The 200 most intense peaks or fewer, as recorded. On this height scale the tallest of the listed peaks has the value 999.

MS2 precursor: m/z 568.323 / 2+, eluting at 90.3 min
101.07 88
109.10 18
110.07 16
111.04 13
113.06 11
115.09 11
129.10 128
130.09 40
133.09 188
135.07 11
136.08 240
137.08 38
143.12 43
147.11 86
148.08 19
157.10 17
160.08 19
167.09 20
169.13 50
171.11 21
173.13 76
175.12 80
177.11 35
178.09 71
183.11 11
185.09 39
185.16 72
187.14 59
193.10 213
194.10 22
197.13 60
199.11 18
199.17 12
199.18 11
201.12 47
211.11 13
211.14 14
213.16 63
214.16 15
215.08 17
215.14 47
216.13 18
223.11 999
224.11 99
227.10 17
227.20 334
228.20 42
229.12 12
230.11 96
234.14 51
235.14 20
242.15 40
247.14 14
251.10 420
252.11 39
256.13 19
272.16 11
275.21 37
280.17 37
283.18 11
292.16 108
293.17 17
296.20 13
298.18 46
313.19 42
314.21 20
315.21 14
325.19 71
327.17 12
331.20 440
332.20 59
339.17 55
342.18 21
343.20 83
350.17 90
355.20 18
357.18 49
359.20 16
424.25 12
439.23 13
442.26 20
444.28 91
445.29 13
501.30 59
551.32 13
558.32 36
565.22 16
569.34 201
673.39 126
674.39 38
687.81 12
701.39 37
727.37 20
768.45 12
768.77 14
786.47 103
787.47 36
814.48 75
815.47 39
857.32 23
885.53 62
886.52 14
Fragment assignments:
a2+	223.11
y3+	331.20
b2+	251.10
Y immonium	136.08
y1-H2O+	129.10
y6+	673.39
y7+	786.47
a2+ M+1	224.11
TQ internal	230.11
y4+	444.28
b3+	350.17
Q immonium	101.07
y1+	147.11
LTQ internal	343.20
VL-CO internal	185.16
LTQ-H2O internal	325.19
VL internal	213.16
LT-H2O internal	197.13
LT-CO internal	187.14
y3+ M+1	332.20
y2+	234.14
LT internal	215.14
LPS internal	298.18
y3-H2O+	313.19
QL internal	242.15
y1-NH3+	130.09
b2+ M+1	252.11
PS internal	185.09
Y immonium M+1	137.08
y6+ M+1	674.39
LPS-H2O internal	280.17
VLT internal	314.21
y2-H2O+	216.13
PS-CO internal	157.10
QL-CO internal	214.16
LP internal	211.14
y4+ M+1	445.29
VLT-H2O internal	296.20
Leading candidate: SYVLTQLPSK (0.99)
PTMs: none
Elemental formula: C52H86N12O16
Monoisotopic mass: 1134.6285 Da
Backbone bonds with an ion: 7 of 9
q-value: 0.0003
Measured neutral mass: 1134.631 Da

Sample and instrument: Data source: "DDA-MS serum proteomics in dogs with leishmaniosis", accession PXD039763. Organism of origin: Canis lupus familiaris. Experimental condition: material: serum; extract: SCX elution 100 mM NH4HCO3. Digest: trypsin. Recorded on Q Exactive.